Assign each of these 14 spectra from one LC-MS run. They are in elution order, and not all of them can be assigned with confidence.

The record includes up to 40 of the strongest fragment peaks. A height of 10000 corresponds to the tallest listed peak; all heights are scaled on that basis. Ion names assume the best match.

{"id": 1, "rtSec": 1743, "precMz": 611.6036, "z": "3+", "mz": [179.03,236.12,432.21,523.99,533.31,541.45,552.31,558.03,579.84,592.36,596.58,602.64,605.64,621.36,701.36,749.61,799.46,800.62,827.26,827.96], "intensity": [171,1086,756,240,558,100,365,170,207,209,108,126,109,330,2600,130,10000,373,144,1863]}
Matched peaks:
m/z 179.03: y_1
m/z 236.12: y_2
m/z 432.21: y_4
m/z 592.36: y_5
m/z 621.36: b_6++
m/z 701.36: b_7++
m/z 799.46: b_9++
m/z 827.96: b_10++
Call: (+229.16)-K(+229.16)SC(+57.02)C(+57.02)SC(+57.02)C(+57.02)PVGC(+57.02) (99%)
Monoisotopic mass: 1831.7913 Da
Explained intensity: 87%
Cleavages seen: 4 of 10
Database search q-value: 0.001

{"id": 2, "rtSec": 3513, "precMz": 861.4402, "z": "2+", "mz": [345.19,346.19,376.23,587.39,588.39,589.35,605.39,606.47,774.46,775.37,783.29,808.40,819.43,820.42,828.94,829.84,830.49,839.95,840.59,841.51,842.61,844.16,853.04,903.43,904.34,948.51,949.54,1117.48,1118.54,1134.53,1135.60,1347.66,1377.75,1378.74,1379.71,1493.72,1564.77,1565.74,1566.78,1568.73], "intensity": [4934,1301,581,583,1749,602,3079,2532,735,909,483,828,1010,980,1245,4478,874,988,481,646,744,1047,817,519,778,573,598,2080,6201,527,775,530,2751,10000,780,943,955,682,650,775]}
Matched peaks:
m/z 376.23: y_1
m/z 605.39: y_3
m/z 819.43: y_5
m/z 948.51: y_6
m/z 1134.53: y_8
m/z 1377.75: y_10
m/z 345.19: b_1
m/z 774.46: b_5
m/z 903.43: b_6
m/z 1117.48: b_8
m/z 587.39: y_3-H2O
m/z 588.39: b_3 or y_3-NH3
Call: (+229.16)-N(+0.98)GWGEEVDQTK(+229.16) (99%)
Monoisotopic mass: 1720.8674 Da
Explained intensity: 31%
Cleavages seen: 6 of 10
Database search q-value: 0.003
Organism: Homo sapiens

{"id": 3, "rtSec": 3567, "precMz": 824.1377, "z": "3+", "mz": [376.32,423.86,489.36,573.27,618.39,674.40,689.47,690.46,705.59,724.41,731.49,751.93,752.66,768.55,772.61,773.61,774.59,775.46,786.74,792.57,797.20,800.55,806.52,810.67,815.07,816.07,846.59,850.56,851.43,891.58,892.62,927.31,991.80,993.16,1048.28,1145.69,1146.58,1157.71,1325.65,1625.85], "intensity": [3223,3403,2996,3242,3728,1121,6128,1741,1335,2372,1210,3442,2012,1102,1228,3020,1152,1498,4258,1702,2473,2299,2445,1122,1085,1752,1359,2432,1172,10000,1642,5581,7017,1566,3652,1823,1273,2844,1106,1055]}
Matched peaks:
m/z 376.32: y_1
m/z 489.36: y_2
m/z 618.39: y_3
m/z 689.47: y_4
m/z 1325.65: y_7
m/z 674.40: b_2
m/z 731.49: b_3
m/z 846.59: b_4
m/z 423.86: b_4++
m/z 1145.69: b_7
m/z 573.27: b_7++
m/z 751.93: b_8++
m/z 891.58: b_10++
m/z 927.31: b_11++
m/z 991.80: b_12++
m/z 1048.28: b_13++
m/z 800.55: y_5-NH3
m/z 768.55: y_9-H2O++
m/z 690.46: y_4 isotope
m/z 1146.58: b_7 isotope
Call: (+229.16)-SK(+229.16)GDALDK(+229.16)C(+47.98)QAELK(+229.16) (90%)
Monoisotopic mass: 2469.3920 Da
Explained intensity: 63%
Cleavages seen: 9 of 13
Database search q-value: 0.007
Organism: Homo sapiens

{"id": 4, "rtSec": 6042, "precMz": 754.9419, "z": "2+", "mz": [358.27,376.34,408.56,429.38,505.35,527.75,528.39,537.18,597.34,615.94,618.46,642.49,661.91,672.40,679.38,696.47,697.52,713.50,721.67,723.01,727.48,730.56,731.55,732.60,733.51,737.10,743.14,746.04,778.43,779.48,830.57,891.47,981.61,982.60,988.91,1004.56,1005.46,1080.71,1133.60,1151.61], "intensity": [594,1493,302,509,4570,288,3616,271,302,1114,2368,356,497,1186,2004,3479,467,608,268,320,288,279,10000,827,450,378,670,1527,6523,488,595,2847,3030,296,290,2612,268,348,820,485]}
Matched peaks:
m/z 376.34: y_1
m/z 505.35: y_2
m/z 618.46: y_3
m/z 731.55: y_4
m/z 830.57: y_5
m/z 981.61: y_6
m/z 1080.71: y_7
m/z 1151.61: y_8
m/z 429.38: b_2
m/z 528.39: b_3
m/z 679.38: b_4
m/z 778.43: b_5
m/z 891.47: b_6
m/z 1004.56: b_7
m/z 1133.60: b_8
m/z 713.50: y_4-H2O
m/z 746.04: prec-H2O++
m/z 732.60: y_4 isotope
m/z 779.48: b_5 isotope
m/z 982.60: y_6 isotope
m/z 1005.46: b_7 isotope
Call: (+229.16)-QAVC(+47.98)VLIEK(+229.16) (90%)
Monoisotopic mass: 1507.8686 Da
Explained intensity: 80%
Cleavages seen: 8 of 8
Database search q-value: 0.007
Organism: Homo sapiens

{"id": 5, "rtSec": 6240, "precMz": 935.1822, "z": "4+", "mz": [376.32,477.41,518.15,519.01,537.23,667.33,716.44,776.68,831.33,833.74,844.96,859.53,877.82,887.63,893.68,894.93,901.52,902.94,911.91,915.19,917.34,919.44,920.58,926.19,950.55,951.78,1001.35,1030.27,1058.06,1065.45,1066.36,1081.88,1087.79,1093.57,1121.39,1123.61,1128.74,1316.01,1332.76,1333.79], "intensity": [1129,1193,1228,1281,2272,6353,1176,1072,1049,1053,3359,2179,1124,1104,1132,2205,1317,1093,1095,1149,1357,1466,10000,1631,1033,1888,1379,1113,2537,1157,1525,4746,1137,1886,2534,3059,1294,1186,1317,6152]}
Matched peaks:
m/z 376.32: y_1
m/z 477.41: y_2
m/z 776.68: y_12++
m/z 919.44: y_15++
m/z 833.74: b_12++
m/z 950.55: b_14++
m/z 1058.06: b_16++
m/z 1093.57: b_17++
m/z 1316.01: b_21++
Call: (+229.16)-TTHEEYESC(+57.02)LADSFSQAADEEEELSTATK(+229.16) at M+1 (90%)
Monoisotopic mass: 3735.6987 Da
Explained intensity: 15%
Cleavages seen: 7 of 28
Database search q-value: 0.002
Organism: Homo sapiens

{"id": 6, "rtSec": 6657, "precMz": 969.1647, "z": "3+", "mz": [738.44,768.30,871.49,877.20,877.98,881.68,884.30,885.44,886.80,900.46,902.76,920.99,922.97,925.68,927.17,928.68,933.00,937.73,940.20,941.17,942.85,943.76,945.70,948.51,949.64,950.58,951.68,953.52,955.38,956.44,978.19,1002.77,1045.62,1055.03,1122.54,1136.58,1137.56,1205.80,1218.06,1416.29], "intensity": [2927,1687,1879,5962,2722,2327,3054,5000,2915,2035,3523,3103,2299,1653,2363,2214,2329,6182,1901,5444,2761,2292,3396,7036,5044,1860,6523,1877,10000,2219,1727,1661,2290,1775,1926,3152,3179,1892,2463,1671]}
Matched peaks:
m/z 877.20: y_16++
m/z 1122.54: a_9
m/z 1136.58: y_21++ or b_21++
Call: (+229.16)-EDSARM(+15.99)SAGLPGPEAARSGDAAANK(+229.16) at M+2 (35%) / (+229.16)-EDSARMSAGLP(+15.99)GPEAARSGDAAANK(+229.16) at M+2 (5%)
The fragments leave the site open.

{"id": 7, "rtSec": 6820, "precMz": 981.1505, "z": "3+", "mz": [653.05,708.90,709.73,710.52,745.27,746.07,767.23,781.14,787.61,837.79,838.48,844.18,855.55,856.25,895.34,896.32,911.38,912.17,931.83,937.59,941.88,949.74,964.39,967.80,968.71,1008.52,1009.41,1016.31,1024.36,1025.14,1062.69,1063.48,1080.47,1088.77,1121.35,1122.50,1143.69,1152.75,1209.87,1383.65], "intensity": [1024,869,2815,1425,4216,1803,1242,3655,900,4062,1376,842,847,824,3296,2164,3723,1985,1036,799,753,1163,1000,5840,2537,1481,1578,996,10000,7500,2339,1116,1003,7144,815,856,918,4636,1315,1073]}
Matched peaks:
m/z 767.23: y_6
m/z 895.34: y_7
m/z 1008.52: y_8
m/z 1121.35: y_9
m/z 653.05: b_7++
m/z 709.73: b_8++
m/z 745.27: b_9++
m/z 837.79: b_11++
m/z 911.38: b_12++
m/z 967.80: b_13++
m/z 1024.36: b_14++
m/z 896.32: y_7 isotope
Call: (+229.16)-AC(+57.02)EK(+229.16)NENLAANFLLQQNFDED (90%)
Monoisotopic mass: 2940.4329 Da
Explained intensity: 44%
Cleavages seen: 8 of 20
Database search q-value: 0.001
Organism: Homo sapiens

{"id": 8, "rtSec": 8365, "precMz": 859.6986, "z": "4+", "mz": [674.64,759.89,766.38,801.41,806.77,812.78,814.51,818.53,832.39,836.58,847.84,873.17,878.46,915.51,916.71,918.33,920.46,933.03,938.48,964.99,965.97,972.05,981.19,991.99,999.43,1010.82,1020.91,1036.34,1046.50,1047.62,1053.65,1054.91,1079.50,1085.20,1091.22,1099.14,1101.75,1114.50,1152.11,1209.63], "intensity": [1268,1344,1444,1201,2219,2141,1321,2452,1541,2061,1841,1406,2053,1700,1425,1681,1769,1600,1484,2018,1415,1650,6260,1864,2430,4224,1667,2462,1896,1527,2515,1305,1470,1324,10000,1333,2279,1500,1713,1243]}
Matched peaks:
m/z 1046.50: y_9
m/z 873.17: y_15++
m/z 1091.22: y_18++
m/z 832.39: b_5
m/z 1047.62: y_9 isotope
Call: (+229.16)-MTPLC(+57.02)PRPALC(+57.02)YHFLTSLLRSAMQNAR at M+2 (50%)

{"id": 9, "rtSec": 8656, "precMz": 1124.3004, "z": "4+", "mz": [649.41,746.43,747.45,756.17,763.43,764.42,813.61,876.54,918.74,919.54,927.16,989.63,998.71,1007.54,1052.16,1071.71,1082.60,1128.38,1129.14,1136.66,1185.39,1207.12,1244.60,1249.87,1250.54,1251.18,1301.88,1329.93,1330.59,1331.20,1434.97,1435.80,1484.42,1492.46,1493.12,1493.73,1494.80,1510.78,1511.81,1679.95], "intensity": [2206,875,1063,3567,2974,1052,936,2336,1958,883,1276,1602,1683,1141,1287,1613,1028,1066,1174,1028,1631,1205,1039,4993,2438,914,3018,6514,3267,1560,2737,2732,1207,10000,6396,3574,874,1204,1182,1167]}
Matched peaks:
m/z 649.41: y_4
m/z 763.43: y_5
m/z 876.54: y_6
m/z 989.63: y_7
m/z 1136.66: y_8
m/z 1510.78: y_12
m/z 756.17: y_12++
m/z 813.61: y_13++
m/z 918.74: y_15++
m/z 998.71: y_16++
m/z 1082.60: b_7
m/z 927.16: b_14++
m/z 1071.71: b_16++
m/z 1128.38: b_17++
m/z 1185.39: b_18++
m/z 1249.87: b_19++
m/z 1329.93: b_20++
m/z 1492.46: b_23++
m/z 746.43: y_5-NH3
m/z 1434.97: b_22++ or y_23++
m/z 764.42: y_5 isotope
m/z 1511.81: y_12 isotope
Call: (+229.16)-STYC(+57.02)LLN(+0.98)GLTDRDLC(+57.02)ELNEC(+57.02)PLDPGGYFIINGSEK(+229.16) at M+1 (90%)
Monoisotopic mass: 4492.1642 Da
Explained intensity: 60%
Cleavages seen: 14 of 34
Organism: Homo sapiens

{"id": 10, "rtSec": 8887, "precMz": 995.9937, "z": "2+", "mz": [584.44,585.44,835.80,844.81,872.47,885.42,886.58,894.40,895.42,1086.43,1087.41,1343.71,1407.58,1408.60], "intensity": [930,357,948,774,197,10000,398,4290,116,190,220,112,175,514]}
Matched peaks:
m/z 1407.58: y_11
m/z 584.44: b_3
m/z 585.44: b_3 isotope
Call: (+229.16)-QLLPVC(+57.02)DTWEDTVW (60%)

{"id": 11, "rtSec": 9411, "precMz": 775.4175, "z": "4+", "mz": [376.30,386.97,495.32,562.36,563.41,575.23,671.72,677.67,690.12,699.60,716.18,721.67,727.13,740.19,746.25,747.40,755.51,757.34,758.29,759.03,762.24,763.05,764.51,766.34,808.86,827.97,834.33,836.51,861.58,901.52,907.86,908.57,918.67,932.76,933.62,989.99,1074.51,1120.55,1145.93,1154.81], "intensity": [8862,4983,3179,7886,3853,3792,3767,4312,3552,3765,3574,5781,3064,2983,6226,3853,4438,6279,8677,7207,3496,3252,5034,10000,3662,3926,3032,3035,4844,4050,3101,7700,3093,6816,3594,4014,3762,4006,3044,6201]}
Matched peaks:
m/z 376.30: y_1
m/z 562.36: y_2
m/z 901.52: y_5
m/z 834.33: y_11++
m/z 932.76: y_13++
m/z 989.99: y_14++
m/z 1074.51: y_16++
m/z 1120.55: b_8
m/z 716.18: b_11++
m/z 861.58: b_13++
m/z 918.67: b_14++
m/z 563.41: y_2 isotope
Call: (+229.16)-VFEPFTGLNPVQYNPYTEPLWK(+229.16) at M+1 (90%)
Monoisotopic mass: 3096.6366 Da
Explained intensity: 30%
Cleavages seen: 9 of 21
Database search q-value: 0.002
Organism: Homo sapiens

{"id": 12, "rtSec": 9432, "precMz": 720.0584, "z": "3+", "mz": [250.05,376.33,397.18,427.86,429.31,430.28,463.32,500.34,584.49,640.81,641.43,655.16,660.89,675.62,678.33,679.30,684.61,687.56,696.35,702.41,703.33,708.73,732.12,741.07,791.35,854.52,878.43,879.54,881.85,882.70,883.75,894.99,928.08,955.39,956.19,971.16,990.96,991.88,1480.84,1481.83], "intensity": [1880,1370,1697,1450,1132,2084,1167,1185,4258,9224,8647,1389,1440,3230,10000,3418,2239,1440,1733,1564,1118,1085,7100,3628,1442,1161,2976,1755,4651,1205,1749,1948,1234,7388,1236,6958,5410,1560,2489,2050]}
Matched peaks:
m/z 250.05: y_2
m/z 397.18: y_3
m/z 678.33: y_6
m/z 791.35: y_7
m/z 878.43: y_8
m/z 430.28: b_2
m/z 854.52: b_6
m/z 427.86: b_6++
m/z 463.32: b_7++
m/z 584.49: b_9++
m/z 640.81: b_10++
m/z 684.61: b_11++
m/z 1480.84: b_12
m/z 741.07: b_12++
m/z 881.85: b_15++
m/z 955.39: b_16++
m/z 990.96: b_17++
m/z 675.62: b_11-H2O++
m/z 732.12: b_12-H2O++
m/z 679.30: y_6 isotope
m/z 879.54: y_8 isotope
m/z 1481.83: b_12 isotope
Call: (+229.16)-SLPPVMAQNLSIPLAFAC(+57.02) (90%)
Monoisotopic mass: 2157.1529 Da
Explained intensity: 68%
Cleavages seen: 10 of 17
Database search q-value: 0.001
Organism: Homo sapiens

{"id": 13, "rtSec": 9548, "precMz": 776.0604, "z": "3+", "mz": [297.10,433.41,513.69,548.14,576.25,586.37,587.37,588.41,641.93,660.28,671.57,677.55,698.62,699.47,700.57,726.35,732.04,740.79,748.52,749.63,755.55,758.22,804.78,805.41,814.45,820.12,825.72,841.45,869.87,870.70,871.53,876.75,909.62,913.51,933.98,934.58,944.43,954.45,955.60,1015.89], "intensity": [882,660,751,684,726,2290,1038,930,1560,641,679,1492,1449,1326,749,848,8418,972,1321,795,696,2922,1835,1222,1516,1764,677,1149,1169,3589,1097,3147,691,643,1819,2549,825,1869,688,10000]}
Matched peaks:
m/z 297.10: y_2
m/z 586.37: b_3
m/z 841.45: b_6
m/z 954.45: b_7
m/z 641.93: b_10++
m/z 698.62: b_11++
m/z 755.55: b_12++
m/z 820.12: b_13++
m/z 876.75: b_14++
m/z 933.98: b_15++
m/z 1015.89: b_16++
m/z 587.37: b_3 isotope
m/z 955.60: b_7 isotope
Call: (+229.16)-VEQIAAIAQELNELDYYD (90%)
Monoisotopic mass: 2325.1579 Da
Explained intensity: 42%
Cleavages seen: 10 of 17
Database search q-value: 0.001

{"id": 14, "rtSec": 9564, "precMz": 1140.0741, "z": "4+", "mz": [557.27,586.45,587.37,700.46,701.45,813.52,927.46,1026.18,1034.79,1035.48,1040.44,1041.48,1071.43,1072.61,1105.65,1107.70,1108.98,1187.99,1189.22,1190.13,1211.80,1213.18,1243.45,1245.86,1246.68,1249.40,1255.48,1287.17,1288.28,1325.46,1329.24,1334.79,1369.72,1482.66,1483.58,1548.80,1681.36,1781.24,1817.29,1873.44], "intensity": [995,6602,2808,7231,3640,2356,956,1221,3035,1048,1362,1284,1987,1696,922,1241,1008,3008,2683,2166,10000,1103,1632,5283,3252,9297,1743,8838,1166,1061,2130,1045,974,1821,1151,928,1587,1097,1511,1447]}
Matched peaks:
m/z 586.45: y_3
m/z 700.46: y_4
m/z 813.52: y_5
m/z 1034.79: y_16++
m/z 1334.79: y_33+++
m/z 557.27: b_5
m/z 927.46: b_8
m/z 1040.44: b_9
m/z 1107.70: b_20++
m/z 1245.86: b_22++
m/z 1781.24: b_31++
m/z 587.37: y_3 isotope
m/z 701.45: y_4 isotope
Call: NEANQPLC(+57.02)LPALLIYTEASDYIPDDHQDYAEALINPIK(+229.16) (60%)

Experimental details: The origin of the sample is Homo sapiens. Sample conditions: fraction: 5. Cleavage enzyme: trypsin. The spectra come from Orbitrap Fusion Lumos, and fragmentation was by CID. The fragment scans are low resolution (about ±0.5 m/z).